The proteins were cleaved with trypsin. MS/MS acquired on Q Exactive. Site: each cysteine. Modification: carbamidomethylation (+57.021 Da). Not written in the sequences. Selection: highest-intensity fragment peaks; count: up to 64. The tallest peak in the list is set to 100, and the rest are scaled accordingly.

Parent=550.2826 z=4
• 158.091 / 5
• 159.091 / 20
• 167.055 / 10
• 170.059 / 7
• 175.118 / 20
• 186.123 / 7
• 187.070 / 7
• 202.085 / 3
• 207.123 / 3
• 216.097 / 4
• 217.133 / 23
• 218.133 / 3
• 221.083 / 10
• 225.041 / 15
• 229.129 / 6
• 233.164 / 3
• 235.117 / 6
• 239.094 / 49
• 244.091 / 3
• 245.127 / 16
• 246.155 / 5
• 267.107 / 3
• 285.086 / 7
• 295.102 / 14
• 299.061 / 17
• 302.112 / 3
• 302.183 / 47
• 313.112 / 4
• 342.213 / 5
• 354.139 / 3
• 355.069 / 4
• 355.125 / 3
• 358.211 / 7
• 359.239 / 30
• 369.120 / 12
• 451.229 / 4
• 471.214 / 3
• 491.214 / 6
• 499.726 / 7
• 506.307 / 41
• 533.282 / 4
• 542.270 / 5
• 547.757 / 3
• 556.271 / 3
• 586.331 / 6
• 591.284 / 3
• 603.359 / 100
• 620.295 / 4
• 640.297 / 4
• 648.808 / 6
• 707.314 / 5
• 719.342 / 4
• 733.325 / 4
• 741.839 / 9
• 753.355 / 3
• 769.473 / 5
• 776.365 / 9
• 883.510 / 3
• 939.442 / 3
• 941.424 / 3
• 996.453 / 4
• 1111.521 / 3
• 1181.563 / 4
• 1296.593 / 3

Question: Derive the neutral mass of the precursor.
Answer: The neutral mass is 2197.101 Da, from (m/z − 1.00728) × 4.

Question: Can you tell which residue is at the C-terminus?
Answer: Residue: arginine (R).

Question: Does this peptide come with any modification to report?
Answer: The answer is no.

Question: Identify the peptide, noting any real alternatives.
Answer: WDGKGYPHGLQGEGIPFLAR - secure, 99%

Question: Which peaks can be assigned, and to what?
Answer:
mz,ion
175.118,y1
246.155,y2
359.239,y3
506.307,y4
603.359,y5
302.183,y5++
302.112,b2
707.314,b6
941.424,b8
471.214,b8++
499.726,b9++
1111.521,b10
556.271,b10++
620.295,b11++
648.808,b12++
741.839,b14++
158.091,y1-NH3
229.129,y2-NH3
342.213,y3-NH3
586.331,y5-NH3
491.214,b9-NH3++
547.757,b10-NH3++
640.297,b12-NH3++
733.325,b14-NH3++
186.123,GK internal
187.070,GE internal
207.123,PH-CO internal
217.133,PF-CO internal
235.117,PH internal
244.091,GEG internal
245.127,PF internal
358.211,IPF internal
533.282,PHGLQ internal
159.091,immonium W

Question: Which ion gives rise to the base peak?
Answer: The identity of the m/z 603.359 peak is y5: the last 5 residues (PFLAR), charge 1+.